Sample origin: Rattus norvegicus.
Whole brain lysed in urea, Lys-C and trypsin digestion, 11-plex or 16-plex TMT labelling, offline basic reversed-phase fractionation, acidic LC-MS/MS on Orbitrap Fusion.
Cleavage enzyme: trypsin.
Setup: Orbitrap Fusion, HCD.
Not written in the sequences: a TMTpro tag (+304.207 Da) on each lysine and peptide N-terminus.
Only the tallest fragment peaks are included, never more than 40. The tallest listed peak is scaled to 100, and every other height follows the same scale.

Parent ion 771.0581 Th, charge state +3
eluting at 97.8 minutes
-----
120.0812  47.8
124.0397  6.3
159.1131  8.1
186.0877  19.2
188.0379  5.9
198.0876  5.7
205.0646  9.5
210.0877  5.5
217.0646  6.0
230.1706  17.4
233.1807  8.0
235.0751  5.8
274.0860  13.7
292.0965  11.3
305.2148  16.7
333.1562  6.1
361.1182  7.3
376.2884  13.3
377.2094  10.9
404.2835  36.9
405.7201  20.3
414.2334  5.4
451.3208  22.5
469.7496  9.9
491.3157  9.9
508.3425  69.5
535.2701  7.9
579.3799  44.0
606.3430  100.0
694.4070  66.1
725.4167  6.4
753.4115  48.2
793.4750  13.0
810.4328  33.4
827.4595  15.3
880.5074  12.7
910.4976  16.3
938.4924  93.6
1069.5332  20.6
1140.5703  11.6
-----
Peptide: VSDFGQMASGM(ox)SVDAGK (confident, 99%)
Modifications: oxidation on M11; Theoretical neutral mass: 2310.1481 Da; Protein match: Microtubule-associated protein 2 (Map2, P15146); Residues: 1057-1073; Taxon: Rattus norvegicus
Fragment annotation:
| m/z | ion |
|---|---|
| 120.0812 | Imm-F |
| 186.0877 | GQ internal |
| 205.0646 | GM(ox) internal |
| 217.0646 | M(ox)S-H2O internal |
| 235.0751 | M(ox)S internal |
| 274.0860 | SGM(ox)-H2O internal |
| 292.0965 | SGM(ox) internal |
| 305.2148 | intact tag |
| 333.1562 | FGQ internal |
| 376.2884 | a1+ |
| 404.2835 | b1+ |
| 451.3208 | y1+ |
| 491.3157 | b2+ |
| 508.3425 | y2+ |
| 579.3799 | y3+ |
| 606.3430 | b3+ |
| 694.4070 | y4+ |
| 725.4167 | a4+ |
| 753.4115 | b4+ |
| 793.4750 | y5+ |
| 810.4328 | b5+ |
| 880.5074 | y6+ |
| 910.4976 | a6+ |
| 938.4924 | b6+ |
| 1069.5332 | b7+ |
| 1140.5703 | b8+ |